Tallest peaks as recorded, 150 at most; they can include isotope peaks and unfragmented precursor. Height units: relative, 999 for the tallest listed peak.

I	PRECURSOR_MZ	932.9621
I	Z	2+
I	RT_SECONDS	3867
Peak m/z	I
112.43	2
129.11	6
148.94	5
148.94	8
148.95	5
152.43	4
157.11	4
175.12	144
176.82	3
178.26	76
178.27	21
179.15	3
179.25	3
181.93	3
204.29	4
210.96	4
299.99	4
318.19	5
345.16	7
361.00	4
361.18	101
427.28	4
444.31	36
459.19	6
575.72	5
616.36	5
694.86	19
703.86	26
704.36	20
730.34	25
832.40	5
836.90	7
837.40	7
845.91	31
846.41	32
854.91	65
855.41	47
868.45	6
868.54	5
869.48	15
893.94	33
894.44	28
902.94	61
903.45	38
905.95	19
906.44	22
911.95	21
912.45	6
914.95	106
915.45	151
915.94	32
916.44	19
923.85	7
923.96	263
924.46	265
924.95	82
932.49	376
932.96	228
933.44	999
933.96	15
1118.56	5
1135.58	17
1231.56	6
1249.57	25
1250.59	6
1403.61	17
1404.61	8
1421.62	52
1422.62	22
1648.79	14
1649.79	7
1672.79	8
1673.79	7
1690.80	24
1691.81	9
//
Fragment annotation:
- 175.12: y1 +R
- 444.31: y3 +LR
- 616.36: y5 +GD
- 1135.58: y9
- 703.86: y11++ +RD
- 868.45: y14++ +TID
- 730.34: b6
- 1249.57: b10
- 1421.62: b12 +GD
- 1690.80: b14 +LR
- 845.91: b14++
- 157.11: y1-H2O
- 427.28: y3-NH3
- 1118.56: y9-NH3
- 694.86: y11-H2O++
- 1231.56: b10-H2O
- 1403.61: b12-H2O
- 1672.79: b14-H2O
- 836.90: b14-H2O++
- 923.96: prec-H2O++
- 932.96: prec++
- 704.36: y11++ iso1
- 837.40: b14-H2O++ iso1
- 846.41: b14++ iso1
- 924.46: prec-H2O++ iso1
- 924.95: prec-H2O++ iso2
- 1404.61: b12-H2O iso1
- 1422.62: b12 iso1
- 1673.79: b14-H2O iso1
- 1691.81: b14 iso1
Candidate sequences:
1. ETIDRDYQVEGDLRR, firm
Elemental formula: C77H125N25O29
Calculated mass: 1863.9075 Da
Precursor mass error: +1.1 ppm
Bonds covered: 6 of 14
Taxon: Rhizobium etli
Measured neutral mass: 1863.910 Da

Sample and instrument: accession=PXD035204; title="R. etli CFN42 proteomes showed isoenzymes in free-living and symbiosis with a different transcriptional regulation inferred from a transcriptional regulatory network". The sample was sourced from Rhizobium etli CFN 42. Comparative proteomics of Rhizobium etli CFN42 grown free-living for 6 h in ammonium-succinate minimal medium versus bacteroids isolated from Phaseolus vulgaris nodules at 18 days post-inoculation. Protein profiles were used to identify condition-specific isoenzymes and to infer transcriptional regulatory networks for each state. The protease here was trypsin. Instrument: LTQ (fragmentation by HCD).